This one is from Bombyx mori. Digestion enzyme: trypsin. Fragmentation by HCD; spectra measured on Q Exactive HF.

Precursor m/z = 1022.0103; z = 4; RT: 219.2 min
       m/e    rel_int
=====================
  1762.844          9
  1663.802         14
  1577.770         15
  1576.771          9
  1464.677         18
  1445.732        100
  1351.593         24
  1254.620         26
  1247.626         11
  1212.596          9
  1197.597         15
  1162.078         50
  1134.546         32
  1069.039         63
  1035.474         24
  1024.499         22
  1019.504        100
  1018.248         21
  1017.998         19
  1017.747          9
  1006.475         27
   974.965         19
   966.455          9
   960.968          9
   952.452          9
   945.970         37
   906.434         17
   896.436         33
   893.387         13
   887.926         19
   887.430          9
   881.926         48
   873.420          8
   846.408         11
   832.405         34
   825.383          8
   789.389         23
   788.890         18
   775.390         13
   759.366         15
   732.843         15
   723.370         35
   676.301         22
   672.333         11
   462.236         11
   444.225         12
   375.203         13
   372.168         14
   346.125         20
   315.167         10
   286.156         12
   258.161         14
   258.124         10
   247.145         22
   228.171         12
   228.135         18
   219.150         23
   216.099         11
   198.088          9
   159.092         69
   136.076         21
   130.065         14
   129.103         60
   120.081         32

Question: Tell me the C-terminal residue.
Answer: Lysine, symbol K.

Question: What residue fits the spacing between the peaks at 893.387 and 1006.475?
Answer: Taking the difference yields 113.088, in agreement with leucine or isoleucine (L/I), residue mass 113.084.

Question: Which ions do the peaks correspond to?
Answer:
y_6: 672.33
y_7: 759.37
y_8: 906.43
y_9: 1035.47
y_10: 1134.55
y_11: 1247.63
y_13: 1445.73
y_13²⁺: 723.37
y_14: 1576.77
y_14²⁺: 788.89
y_15: 1663.80
y_15²⁺: 832.41
y_16²⁺: 896.44
y_17²⁺: 945.97
y_18²⁺: 1019.50
y_19²⁺: 1069.04
y_20²⁺: 1162.08
y_21²⁺: 1197.60
y_22²⁺: 1254.62
b_2: 228.17
b_7: 893.39
b_8: 1006.48
b_11: 1351.59
b_11²⁺: 676.30
b_12: 1464.68
b_12²⁺: 732.84
b_13: 1577.77
b_13²⁺: 789.39
b_14²⁺: 846.41
b_15: 1762.84
b_15²⁺: 881.93
b_16²⁺: 974.97
b_17²⁺: 1024.50
y_1-H2O: 129.10
y_16-H2O²⁺: 887.43
y_16-NH3²⁺: 887.93
b_15-NH3²⁺: 873.42
b_16-NH3²⁺: 966.46
precursor-NH3⁴⁺: 1017.75
int QS-H2O: 198.09
int QS: 216.10
int VF-CO: 219.15
int LN: 228.14
int VF: 247.15
int AW: 258.12
int WV-CO: 258.16
int WV: 286.16
int VQS: 315.17
int TED: 346.13
int NAW: 372.17
int FVQ: 375.20
int FVQS: 462.24
immonium F: 120.08
immonium Y: 136.08
immonium W: 159.09
precursor-NH3⁴⁺ M+1: 1018.00
precursor-NH3⁴⁺ M+2: 1018.25

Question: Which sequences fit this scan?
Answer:
#1 VKYEDEEITEDLLNAWVFVQSMPTIVEFSHETASK (confidence 0.99)